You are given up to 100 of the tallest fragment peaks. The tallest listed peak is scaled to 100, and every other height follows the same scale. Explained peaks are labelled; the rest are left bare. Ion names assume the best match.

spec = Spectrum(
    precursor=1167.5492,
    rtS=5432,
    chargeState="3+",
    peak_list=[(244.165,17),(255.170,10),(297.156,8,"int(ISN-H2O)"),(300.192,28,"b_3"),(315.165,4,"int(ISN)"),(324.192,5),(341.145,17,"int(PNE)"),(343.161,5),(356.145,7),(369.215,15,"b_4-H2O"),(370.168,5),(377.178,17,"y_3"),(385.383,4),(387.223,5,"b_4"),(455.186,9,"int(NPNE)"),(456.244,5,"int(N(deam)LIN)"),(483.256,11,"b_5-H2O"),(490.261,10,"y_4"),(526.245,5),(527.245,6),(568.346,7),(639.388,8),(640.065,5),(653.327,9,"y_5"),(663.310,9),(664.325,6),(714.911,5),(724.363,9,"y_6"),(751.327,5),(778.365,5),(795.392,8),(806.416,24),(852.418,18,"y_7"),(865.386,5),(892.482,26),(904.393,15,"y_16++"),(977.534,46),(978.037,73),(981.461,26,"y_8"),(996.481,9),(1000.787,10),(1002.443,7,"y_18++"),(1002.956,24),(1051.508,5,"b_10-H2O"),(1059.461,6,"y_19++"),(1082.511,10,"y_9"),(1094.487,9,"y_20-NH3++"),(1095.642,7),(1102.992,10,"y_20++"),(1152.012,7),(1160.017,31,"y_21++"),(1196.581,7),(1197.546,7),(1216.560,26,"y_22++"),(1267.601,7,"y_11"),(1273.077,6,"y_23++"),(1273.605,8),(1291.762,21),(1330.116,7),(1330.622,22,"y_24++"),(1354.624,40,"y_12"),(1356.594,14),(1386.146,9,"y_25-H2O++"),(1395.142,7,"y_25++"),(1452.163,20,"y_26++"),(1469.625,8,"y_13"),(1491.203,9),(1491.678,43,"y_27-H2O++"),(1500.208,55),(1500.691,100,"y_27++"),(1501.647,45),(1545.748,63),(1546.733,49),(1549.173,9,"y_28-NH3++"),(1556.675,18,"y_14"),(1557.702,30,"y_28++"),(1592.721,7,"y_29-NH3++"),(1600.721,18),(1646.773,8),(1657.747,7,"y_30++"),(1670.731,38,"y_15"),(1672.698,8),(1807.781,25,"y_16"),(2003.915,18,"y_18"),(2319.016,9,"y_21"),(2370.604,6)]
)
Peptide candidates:
1) SVISNPNEN(deam)LINSNPVHNSDSANTEQAYLSDR (0.65)
2) SVISNPNENLINSNPVHNSDSANTEQAYLSDR at M+1 (0.15)
3) SVISNPN(deam)ENLINSNPVHNSDSANTEQAYLSDR (0.15)
Source protein: BTB/POZ domain-containing protein 8 (Btbd8, D3YUB6)
Precursor neutral mass: 3499.626 Da

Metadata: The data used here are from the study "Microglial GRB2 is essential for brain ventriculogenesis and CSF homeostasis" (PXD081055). Organism: Mus musculus. The sample: material: whole brain; genotype: microglia-specific Grb2 knockout (Cx3cr1-Cre Grb2 fl/fl); health: hydrocephalus. The peptides come from proteins digested with trypsin. Fragmentation: HCD; instrument: Q Exactive Plus.